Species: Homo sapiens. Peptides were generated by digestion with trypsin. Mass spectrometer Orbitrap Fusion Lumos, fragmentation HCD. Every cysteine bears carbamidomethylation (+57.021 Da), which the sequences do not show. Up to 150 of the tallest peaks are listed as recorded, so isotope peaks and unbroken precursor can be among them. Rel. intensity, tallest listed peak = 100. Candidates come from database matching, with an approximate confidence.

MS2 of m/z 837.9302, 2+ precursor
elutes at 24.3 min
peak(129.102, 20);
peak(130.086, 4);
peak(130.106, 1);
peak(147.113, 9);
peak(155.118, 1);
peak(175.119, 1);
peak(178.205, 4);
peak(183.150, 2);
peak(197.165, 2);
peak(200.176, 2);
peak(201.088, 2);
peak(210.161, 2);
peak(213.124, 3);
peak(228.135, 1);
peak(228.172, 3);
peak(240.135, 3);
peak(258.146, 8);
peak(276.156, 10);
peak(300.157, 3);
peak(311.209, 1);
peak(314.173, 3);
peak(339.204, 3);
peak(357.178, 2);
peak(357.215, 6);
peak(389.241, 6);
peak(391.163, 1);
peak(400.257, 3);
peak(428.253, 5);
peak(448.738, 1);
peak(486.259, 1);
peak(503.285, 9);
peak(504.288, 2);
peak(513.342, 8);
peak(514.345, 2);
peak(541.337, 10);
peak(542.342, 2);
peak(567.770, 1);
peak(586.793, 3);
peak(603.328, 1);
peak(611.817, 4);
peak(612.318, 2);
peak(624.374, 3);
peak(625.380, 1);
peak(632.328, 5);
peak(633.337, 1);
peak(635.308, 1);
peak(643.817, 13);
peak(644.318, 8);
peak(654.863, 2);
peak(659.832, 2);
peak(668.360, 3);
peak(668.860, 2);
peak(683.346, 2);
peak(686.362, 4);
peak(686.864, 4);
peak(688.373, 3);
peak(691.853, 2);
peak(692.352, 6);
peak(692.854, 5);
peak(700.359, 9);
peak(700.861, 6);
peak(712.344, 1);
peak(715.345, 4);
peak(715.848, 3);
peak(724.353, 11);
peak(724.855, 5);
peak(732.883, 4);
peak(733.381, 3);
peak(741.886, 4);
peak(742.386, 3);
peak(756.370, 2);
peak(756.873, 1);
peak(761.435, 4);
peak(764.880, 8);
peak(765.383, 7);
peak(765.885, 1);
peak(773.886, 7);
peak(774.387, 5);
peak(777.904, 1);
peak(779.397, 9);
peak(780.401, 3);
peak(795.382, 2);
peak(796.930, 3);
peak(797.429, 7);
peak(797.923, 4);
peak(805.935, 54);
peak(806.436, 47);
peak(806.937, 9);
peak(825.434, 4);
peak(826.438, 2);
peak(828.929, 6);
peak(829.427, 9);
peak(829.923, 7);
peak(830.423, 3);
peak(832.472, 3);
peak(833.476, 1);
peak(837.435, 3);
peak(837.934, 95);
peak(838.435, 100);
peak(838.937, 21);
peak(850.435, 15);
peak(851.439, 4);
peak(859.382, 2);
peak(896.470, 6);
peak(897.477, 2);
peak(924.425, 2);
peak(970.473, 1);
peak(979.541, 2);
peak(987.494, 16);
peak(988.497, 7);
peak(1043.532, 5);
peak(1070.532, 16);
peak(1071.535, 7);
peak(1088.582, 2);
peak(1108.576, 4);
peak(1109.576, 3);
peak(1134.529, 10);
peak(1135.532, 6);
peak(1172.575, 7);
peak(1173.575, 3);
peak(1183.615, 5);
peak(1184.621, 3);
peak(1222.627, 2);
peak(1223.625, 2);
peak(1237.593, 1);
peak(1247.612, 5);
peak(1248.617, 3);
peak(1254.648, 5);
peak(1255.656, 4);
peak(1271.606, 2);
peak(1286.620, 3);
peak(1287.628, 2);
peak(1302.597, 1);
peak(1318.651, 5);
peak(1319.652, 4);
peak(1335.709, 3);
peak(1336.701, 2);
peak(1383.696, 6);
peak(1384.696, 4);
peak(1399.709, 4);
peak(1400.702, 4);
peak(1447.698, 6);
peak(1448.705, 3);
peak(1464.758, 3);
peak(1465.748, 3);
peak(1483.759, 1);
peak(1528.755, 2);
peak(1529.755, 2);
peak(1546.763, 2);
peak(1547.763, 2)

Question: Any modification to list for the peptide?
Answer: Yes, the peptide carries oxidation on M6.

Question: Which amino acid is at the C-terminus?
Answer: Lysine (K)

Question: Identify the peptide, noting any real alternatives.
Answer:
1. KVEAIM[+15.9949]HAFENLEK	near certain, 99%

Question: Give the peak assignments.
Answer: y(1)-H2O 129.102, y(1)-NH3 130.086, y(1)-H2O isotope 130.106, y(1) 147.113, a(2) 200.176, int EA 201.088, b(2)-H2O 210.161, int NL 228.135, b(2) 228.172, y(2)-H2O 258.146, y(2) 276.156, int VEA 300.157, int EAI 314.173, b(3)-H2O 339.204, int ENL 357.178, b(3) 357.215, y(3) 389.241, int FEN 391.163, a(4) 400.257, b(4) 428.253, b(8)²⁺ 448.738, y(4)-NH3 486.259, y(4) 503.285, y(4) isotope 504.288, a(5) 513.342, a(5) isotope 514.345, b(5) 541.337, b(5) isotope 542.342, y(9)²⁺ 567.770, b(10)²⁺ 586.793, b(6)-CH4SO 624.374, b(6)-CH4SO isotope 625.380, y(5) 632.328, y(5) isotope 633.337, b(11)-NH3²⁺ 635.308, b(11)²⁺ 643.817, b(11)²⁺ isotope 644.318, y(11)²⁺ 659.832, b(6) 688.373, y(12)-CH4SO²⁺ 692.352, y(12)-CH4SO²⁺ isotope 692.854, b(12)²⁺ 700.359, b(12)²⁺ isotope 700.861, y(12)-H2O²⁺ 715.345, y(12)-H2O²⁺ isotope 715.848, y(12)²⁺ 724.353, y(12)²⁺ isotope 724.855, y(13)-CH4SO²⁺ 741.886, y(13)-CH4SO²⁺ isotope 742.386, b(13)-NH3²⁺ 756.370, b(13)-NH3²⁺ isotope 756.873, b(7)-CH4SO 761.435, b(13)²⁺ 764.880, b(13)²⁺ isotope 765.383, b(13)²⁺ 2nd isotope 765.885, y(13)²⁺ 773.886, y(13)²⁺ isotope 774.387, y(6) 779.397, y(6) isotope 780.401, precursor-CH4SO²⁺ 805.935, precursor-CH4SO²⁺ isotope 806.436, precursor-CH4SO²⁺ 2nd isotope 806.937, b(7) 825.434, b(7) isotope 826.438, precursor-H2O²⁺ 828.929, precursor-NH3²⁺ 829.427, precursor-NH3²⁺ isotope 829.923, precursor-NH3²⁺ 2nd isotope 830.423, b(8)-CH4SO 832.472, b(8)-CH4SO isotope 833.476, precursor²⁺ 837.934, precursor²⁺ isotope 838.435, precursor²⁺ 2nd isotope 838.937, y(7) 850.435, y(7) isotope 851.439, b(8) 896.470, b(8) isotope 897.477, y(8)-NH3 970.473, b(9)-CH4SO 979.541, y(8) 987.494, y(8) isotope 988.497, b(9) 1043.532, y(9)-CH4SO 1070.532, y(9)-CH4SO isotope 1071.535, b(10)-CH4SO 1108.576, b(10)-CH4SO isotope 1109.576, y(9) 1134.529, y(9) isotope 1135.532, b(10) 1172.575, b(10) isotope 1173.575, y(10)-CH4SO 1183.615, y(10)-CH4SO isotope 1184.621, b(11)-CH4SO 1222.627, b(11)-CH4SO isotope 1223.625, y(10) 1247.612, y(10) isotope 1248.617, y(11)-CH4SO 1254.648, y(11)-CH4SO isotope 1255.656, b(11) 1286.620, b(11) isotope 1287.628, y(11) 1318.651, y(11) isotope 1319.652, b(12)-CH4SO 1335.709, b(12)-CH4SO isotope 1336.701, y(12)-CH4SO 1383.696, y(12)-CH4SO isotope 1384.696, b(12) 1399.709, b(12) isotope 1400.702, y(12) 1447.698, y(12) isotope 1448.705, b(13)-CH4SO 1464.758, b(13) 1528.755, b(13) isotope 1529.755, y(13) 1546.763, y(13) isotope 1547.763

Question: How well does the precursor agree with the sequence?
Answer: The expected m/z is 837.9296, making the error +0.7 ppm.